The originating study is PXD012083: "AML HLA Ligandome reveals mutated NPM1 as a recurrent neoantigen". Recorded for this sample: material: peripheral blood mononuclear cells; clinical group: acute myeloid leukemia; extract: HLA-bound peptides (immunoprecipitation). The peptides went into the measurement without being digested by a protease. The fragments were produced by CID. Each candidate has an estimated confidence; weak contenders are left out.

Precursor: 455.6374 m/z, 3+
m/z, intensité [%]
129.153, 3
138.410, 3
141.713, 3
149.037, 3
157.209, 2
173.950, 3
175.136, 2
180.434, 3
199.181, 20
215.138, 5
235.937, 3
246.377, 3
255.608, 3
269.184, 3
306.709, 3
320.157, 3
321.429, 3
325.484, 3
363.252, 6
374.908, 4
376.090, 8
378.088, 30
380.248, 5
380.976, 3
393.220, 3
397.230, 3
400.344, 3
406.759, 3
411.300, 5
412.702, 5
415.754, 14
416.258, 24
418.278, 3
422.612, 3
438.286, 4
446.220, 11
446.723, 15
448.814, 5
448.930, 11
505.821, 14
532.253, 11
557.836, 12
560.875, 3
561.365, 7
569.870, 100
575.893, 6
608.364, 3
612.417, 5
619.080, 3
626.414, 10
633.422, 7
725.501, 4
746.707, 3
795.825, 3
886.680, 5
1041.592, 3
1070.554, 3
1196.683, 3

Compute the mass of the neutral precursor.
It comes to 1363.890 Da, via (m/z − 1.00728) × 3.

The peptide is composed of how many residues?
It contains 12 residues.

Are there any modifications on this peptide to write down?
None to report.

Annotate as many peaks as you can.
ion	m/z
y2	215.138
y5	612.417
y5++	306.709
y6	725.501
y6++	363.252
y9++	505.821
y10++	569.870
y10+++	380.248
y11++	626.414
b10++	575.893
y10-H2O++	560.875
y10-NH3++	561.365
a2	199.181

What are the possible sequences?
LIKDGLIIRKPV, probability 0.99